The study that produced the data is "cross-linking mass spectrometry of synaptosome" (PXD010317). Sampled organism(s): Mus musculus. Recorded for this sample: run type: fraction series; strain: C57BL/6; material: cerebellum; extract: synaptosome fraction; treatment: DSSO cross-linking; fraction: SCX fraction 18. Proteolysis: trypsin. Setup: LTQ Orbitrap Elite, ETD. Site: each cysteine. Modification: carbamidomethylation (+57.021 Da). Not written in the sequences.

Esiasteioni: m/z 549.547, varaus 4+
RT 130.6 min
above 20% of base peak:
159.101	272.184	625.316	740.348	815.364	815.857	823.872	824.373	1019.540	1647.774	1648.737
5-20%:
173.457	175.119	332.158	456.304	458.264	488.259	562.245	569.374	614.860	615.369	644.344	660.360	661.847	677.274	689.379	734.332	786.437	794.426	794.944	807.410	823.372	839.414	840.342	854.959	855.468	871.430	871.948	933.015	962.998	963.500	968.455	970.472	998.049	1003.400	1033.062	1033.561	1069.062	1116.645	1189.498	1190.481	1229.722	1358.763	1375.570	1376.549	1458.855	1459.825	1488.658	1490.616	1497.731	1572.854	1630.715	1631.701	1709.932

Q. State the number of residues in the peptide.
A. The peptide has 19 residues.

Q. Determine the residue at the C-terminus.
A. The residue is arginine (R).

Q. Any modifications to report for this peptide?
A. No.

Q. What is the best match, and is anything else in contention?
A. DAQRHDVELLQSSFPAILR
Conf.: 99%

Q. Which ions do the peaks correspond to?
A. 175.12 (y1), 569.37 (y5), 159.10 (z1), 272.18 (z2), 456.30 (z4), 614.86 (z11++), 786.44 (z14++), 854.96 (z15++), 933.02 (z16++), 332.16 (c3), 488.26 (c4), 625.32 (c5), 740.35 (c6), 839.41 (c7), 968.46 (c8), 661.85 (c11++), 963.00 (c17++), 1019.54 (c18++), 1116.65 (z10+H), 1229.72 (z11+H), 1358.76 (z12+H), 1709.93 (z15+H), 855.47 (z15++ isotope), 963.50 (c17++ isotope)

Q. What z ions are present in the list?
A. z1, z2, z4, z11, z14, z15 and z16.

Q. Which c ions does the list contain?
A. c3, c4, c5, c6, c7, c8, c11, c17 and c18.